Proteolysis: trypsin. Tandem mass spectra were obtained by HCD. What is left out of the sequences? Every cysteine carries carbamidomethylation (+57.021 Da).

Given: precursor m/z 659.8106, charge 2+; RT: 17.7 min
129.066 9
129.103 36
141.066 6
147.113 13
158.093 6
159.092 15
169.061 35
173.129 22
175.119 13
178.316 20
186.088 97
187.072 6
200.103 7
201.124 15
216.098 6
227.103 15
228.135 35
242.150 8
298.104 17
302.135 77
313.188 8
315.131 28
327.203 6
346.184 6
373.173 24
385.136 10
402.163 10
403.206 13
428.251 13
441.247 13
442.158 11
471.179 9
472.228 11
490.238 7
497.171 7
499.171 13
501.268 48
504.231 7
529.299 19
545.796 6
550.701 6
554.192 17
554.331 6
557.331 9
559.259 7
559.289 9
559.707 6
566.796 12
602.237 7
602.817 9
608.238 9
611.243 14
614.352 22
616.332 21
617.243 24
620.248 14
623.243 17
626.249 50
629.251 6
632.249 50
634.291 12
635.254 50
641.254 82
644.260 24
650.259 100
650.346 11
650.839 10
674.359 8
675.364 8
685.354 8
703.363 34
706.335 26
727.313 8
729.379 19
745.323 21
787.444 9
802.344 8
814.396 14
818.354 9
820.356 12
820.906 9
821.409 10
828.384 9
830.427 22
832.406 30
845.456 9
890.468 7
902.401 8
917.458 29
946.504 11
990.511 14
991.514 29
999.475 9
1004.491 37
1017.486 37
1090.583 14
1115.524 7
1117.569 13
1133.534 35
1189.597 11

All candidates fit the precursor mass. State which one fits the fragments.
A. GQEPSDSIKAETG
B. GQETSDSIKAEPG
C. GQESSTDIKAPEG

C, i.e. GQESSTDIKAPEG.

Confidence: almost certain
Identified fragments:
186.088 → b2
302.135 → y3
501.268 → y5
1004.491 → y10
1017.486 → b10
1133.534 → y11
169.061 → b2-NH3
917.458 → y9
315.131 → b3
373.173 → y4
614.352 → y6
830.427 → y8
729.379 → y7
298.104 → b3-NH3
428.251 → internal DIKA
385.136 → b4-NH3
402.163 → b4
999.475 → b10-H2O
818.354 → b8
1115.524 → y11-H2O
158.093 → a2
187.072 → y2-H2O